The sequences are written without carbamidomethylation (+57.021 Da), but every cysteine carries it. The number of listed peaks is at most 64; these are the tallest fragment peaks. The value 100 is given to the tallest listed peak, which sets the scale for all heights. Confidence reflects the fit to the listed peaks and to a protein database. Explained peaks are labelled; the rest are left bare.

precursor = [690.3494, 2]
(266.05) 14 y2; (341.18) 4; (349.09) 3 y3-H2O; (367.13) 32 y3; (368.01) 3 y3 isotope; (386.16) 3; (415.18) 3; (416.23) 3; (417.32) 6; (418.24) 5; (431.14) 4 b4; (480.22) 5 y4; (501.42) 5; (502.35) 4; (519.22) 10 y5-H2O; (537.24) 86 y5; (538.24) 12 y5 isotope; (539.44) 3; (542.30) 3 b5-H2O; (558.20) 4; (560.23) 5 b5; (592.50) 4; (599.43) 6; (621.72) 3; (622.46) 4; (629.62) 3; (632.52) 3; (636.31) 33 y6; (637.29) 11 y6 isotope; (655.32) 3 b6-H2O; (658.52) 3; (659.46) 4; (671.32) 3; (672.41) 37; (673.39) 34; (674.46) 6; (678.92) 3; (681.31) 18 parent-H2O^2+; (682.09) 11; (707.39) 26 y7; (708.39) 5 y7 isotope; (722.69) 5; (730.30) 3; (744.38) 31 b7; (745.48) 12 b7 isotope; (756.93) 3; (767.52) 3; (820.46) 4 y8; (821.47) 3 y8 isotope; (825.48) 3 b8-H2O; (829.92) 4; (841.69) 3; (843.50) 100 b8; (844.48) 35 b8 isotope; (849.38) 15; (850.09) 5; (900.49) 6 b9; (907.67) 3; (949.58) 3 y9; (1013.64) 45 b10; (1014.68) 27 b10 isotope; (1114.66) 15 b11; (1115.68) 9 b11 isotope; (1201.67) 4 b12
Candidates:
1. LGIM(ox)ELAVGLTSC | high
Modified residues: oxidation on M4; Formula: C58H102N14O20S2; Calculated monoisotopic mass: 1378.6836 Da; Bonds covered: 9 of 12; Precursor neutral mass: 1378.684 Da; Cleavage: one end was not made by the enzyme; Order taken from the database: L1-M4

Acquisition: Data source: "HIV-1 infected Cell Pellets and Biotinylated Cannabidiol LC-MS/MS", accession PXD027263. Sample source (organism): Homo sapiens. Cell lysates incubated with biotinylated CBD or D-biotin, streptavidin-Sepharose pull-down, TNE50/TNE300 washes; on-bead reduction, alkylation, trypsin digest, ZipTip; nanoLC C18 60 min gradient, Orbitrap Fusion DDA with CID. Experimental condition: strain: U1 (HIV-1 infected promonocytic cell line); material: cell lysate, PMA-differentiated monocyte-derived macrophages; treatment: biotinylated cannabidiol bait; extract: streptavidin pull-down, low salt wash (TNE50 + 0.1% NP40). Proteolysis was carried out with trypsin. Instrument = Orbitrap Fusion; fragmentation = CID. Expect fragment mass errors of up to 0.5 m/z.